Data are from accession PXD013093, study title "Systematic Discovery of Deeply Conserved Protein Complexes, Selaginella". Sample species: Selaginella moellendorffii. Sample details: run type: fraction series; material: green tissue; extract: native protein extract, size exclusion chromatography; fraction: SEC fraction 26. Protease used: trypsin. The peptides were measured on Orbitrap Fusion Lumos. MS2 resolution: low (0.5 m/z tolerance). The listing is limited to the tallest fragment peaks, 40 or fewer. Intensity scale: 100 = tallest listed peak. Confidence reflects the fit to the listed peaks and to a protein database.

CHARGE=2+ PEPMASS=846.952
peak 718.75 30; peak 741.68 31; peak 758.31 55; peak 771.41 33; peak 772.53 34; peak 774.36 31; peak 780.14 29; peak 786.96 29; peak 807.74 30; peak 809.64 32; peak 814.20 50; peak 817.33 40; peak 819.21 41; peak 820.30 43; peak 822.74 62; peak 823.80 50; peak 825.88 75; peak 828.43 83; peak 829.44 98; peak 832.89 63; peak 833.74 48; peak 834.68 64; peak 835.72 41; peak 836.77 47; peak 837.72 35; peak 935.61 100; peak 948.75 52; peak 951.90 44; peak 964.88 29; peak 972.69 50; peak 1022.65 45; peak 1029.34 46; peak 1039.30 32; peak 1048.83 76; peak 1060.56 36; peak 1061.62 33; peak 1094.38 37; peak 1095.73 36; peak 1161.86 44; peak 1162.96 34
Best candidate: AQGAGFLLLDGEFNIK (confidence 0.90)
Calculated monoisotopic mass: 1691.8883 Da
Explained intensity: 17%
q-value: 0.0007
Ions assigned: 822.74: y(7), 935.61: y(8), 1048.83: y(9), 1161.86: y(10), 1162.96: y(10) isotope